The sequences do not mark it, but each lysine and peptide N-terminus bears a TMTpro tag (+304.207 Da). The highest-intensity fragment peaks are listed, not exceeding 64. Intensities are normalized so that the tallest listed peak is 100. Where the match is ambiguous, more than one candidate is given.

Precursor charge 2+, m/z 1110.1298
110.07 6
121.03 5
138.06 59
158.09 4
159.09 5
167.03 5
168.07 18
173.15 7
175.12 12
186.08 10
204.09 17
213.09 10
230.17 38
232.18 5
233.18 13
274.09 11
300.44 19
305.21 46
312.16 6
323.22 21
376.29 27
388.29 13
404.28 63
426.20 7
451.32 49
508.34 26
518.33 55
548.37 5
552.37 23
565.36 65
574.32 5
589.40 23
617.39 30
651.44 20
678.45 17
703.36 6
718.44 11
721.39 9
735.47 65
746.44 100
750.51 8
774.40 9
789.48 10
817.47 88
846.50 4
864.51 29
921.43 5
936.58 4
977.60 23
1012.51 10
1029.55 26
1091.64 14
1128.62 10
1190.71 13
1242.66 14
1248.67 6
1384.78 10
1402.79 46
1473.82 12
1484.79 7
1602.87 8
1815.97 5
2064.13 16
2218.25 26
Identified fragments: int(PD) at 213.09 | whole tag at 305.21 | int(PDV) at 312.16 | a1 at 376.29 | b1 at 404.28 | int(PDVN) at 426.20 | y1 at 451.32 | y2 at 508.34 | b2 at 518.33 | y3 at 565.36 | a3 at 589.40 | b3 at 617.39 | y4 at 678.45 | y5-NH3 at 718.44 | y5 at 735.47 | b4 at 746.44 | a5 at 789.48 | b5 at 817.47 | y6-H2O at 846.50 | y6 at 864.51 | y7 at 977.60 | b7 at 1029.55 | y8 at 1091.64 | b8 at 1128.62 | y9 at 1190.71 | b9 at 1242.66 | y11-H2O at 1384.78 | y11 at 1402.79 | y12 at 1473.82 | b11 at 1484.79 | y13 at 1602.87 | y15 at 1815.97
ID: VNVEAPDVNLEGLGGK, 0.99
Mass error: -0.2 ppm
Protein's organism: Homo sapiens
Observed mass: 2218.245 Da
Order taken from the database: P6-D7

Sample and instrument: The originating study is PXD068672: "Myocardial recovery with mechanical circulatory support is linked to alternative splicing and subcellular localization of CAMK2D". Organism(s): Homo sapiens. Recorded for this sample: material: left ventricular myocardium. Protein cleavage by trypsin. Instrument: Q Exactive HF-X. The peak lists were processed by MaxQuant, which moves fragments of known charge to their 1+ m/z.